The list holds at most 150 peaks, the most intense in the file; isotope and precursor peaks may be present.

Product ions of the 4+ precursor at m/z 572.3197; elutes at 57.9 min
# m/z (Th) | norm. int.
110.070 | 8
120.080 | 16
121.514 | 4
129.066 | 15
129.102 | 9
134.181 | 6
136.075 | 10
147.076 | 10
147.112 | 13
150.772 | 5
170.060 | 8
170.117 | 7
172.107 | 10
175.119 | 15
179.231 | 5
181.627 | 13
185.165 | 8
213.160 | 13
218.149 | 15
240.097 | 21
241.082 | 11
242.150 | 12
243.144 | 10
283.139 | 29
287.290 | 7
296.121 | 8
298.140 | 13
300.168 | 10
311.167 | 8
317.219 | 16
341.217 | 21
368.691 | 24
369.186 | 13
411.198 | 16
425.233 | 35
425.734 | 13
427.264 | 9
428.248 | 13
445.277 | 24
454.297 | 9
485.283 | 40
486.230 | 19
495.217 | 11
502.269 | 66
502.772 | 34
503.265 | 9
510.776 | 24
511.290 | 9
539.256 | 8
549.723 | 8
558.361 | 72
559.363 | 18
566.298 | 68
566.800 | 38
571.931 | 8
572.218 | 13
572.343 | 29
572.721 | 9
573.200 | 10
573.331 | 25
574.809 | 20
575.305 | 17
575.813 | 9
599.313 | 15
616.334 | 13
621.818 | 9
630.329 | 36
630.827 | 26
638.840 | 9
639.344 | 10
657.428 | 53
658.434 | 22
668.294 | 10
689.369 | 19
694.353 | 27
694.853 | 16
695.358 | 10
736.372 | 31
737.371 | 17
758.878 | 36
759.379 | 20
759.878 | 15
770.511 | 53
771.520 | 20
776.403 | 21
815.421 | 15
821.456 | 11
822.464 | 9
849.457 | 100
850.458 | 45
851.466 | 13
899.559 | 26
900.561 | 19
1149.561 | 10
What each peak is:
m/z 147.11: y1
m/z 218.15: y2
m/z 317.22: y3
m/z 445.28: y4
m/z 558.36: y5
m/z 657.43: y6
m/z 770.51: y7
m/z 899.56: y8
m/z 486.23: b4
m/z 599.31: b5
m/z 736.37: b6
m/z 368.69: b6 2+
m/z 849.46: b7
m/z 425.23: b7 2+
m/z 502.27: b9 2+
m/z 566.30: b10 2+
m/z 630.33: b11 2+
m/z 694.35: b12 2+
m/z 758.88: b13 2+
m/z 815.42: b14 2+
m/z 129.10: y1-H2O
m/z 427.26: y4-H2O
m/z 428.25: y4-NH3
m/z 621.82: b11-NH3 2+
m/z 185.17: LV-CO internal
m/z 213.16: LV internal
m/z 242.15: IQ internal
m/z 283.14: PGQ internal
m/z 341.22: VIQ internal
m/z 411.20: PGQQ internal
m/z 539.26: PGQQQ internal
m/z 668.29: PGQQQE internal
m/z 110.07: immonium H
m/z 425.73: b7 2+ isotope
m/z 502.77: b9 2+ isotope
m/z 559.36: y5 isotope
m/z 566.80: b10 2+ isotope
m/z 630.83: b11 2+ isotope
m/z 658.43: y6 isotope
m/z 694.85: b12 2+ isotope
m/z 695.36: b12 2+ 2nd isotope
m/z 737.37: b6 isotope
m/z 759.38: b13 2+ isotope
m/z 759.88: b13 2+ 2nd isotope
m/z 771.52: y7 isotope
m/z 850.46: b7 isotope
m/z 851.47: b7 2nd isotope
m/z 900.56: y8 isotope
Peptide call: DRVDLHLPGQQQELVIQVAK (99%)
Chemical formula: C100H168N30O31; Monoisotopic mass: 2285.2492 Da; Mass error: +0.2 ppm; Intensity explained: 68%; Bond coverage: 15 of 19; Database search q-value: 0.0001; Measured neutral mass: 2285.250 Da; Stretches of unproven order: D1-D4, P8-G9

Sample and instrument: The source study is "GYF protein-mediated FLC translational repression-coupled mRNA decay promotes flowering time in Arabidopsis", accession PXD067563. Sample origin: Arabidopsis thaliana. Conditions of this sample: material: seedlings; time: 1 week old; genotype: wild type; treatment: GFP-Trap pull-down; extract: GFP-Trap immunoprecipitate, on-bead digest. Proteolysis was carried out with trypsin. Data were collected with HCD fragmentation on Orbitrap Eclipse.